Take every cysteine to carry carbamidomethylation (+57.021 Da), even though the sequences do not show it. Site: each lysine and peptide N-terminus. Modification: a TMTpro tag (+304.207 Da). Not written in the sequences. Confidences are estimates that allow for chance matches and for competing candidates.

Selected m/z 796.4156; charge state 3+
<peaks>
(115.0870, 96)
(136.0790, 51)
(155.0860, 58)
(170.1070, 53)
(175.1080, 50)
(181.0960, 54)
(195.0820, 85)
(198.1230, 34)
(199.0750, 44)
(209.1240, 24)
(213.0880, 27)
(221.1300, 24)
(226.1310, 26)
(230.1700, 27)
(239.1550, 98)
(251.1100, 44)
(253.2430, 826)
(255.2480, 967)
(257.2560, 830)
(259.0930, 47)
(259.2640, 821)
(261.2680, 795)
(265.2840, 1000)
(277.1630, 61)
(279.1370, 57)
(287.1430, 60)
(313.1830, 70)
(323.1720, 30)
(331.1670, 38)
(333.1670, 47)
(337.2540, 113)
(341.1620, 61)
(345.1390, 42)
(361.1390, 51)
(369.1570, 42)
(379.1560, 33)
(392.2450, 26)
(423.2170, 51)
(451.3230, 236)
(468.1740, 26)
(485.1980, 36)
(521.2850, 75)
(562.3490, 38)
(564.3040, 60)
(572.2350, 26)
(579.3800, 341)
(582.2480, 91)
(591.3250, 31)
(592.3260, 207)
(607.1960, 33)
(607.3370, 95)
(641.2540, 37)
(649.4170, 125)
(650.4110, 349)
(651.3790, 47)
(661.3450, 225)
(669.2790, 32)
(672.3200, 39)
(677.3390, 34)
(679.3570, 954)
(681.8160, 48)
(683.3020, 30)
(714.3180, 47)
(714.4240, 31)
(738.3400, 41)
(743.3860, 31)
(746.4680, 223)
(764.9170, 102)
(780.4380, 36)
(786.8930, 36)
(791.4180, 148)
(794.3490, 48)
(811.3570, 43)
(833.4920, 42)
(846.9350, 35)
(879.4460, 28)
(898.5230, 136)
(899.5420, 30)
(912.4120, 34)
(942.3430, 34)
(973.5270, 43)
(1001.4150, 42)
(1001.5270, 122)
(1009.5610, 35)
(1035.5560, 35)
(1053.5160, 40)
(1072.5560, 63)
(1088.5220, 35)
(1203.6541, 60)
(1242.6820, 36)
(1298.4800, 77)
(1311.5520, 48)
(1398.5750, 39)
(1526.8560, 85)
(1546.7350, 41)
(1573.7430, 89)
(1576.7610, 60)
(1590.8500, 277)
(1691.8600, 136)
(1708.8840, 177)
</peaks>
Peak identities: PPQ internal at 323.1720; DTQ internal at 345.1390; b1 at 392.2450; y1 at 451.3230; PQSGD internal at 485.1980; b2 at 521.2850; y2-NH3 at 562.3490; y2 at 579.3800; PPQSGD internal at 582.2480; b3 at 592.3260; y3 at 650.4110; b4-H2O at 661.3450; b4 at 679.3570; y5 at 898.5230; a7 at 973.5270; b7 at 1001.5270; y6-NH3 at 1009.5610; y8 at 1242.6820; b13-NH3 at 1573.7430; y13-NH3 at 1691.8600; y13 at 1708.8840
Plausible peptides:
#1 SEASPPQSGDTQTFAQK, confident
Modifications: only the fixed ones
Molecular formula: C90[13C]14H165N23[15N]4O36
Precursor error: -0.5 ppm
Backbone bonds with an ion: 10 of 16
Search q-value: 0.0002
Source protein: Golgin subfamily A member 4 isoform X2 (Golga4, A0A9J7FX88)
Location: 105-121
Organism: Cricetulus griseus
Observed mass: 2386.225 Da
Order taken from the database: P5-Q7, S8-G9, D10-Q12, T13-F14

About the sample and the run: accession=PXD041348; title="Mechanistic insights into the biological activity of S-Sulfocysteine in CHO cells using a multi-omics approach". The origin of the sample is Cricetulus griseus. Experimental condition: run type: fraction series; strain: CHO-K1 GS; material: cells; extract: tryptic peptides, high pH reversed-phase fraction; fraction: fraction 2. The digestion used trypsin. For these measurements the instrument was timsTOF Pro.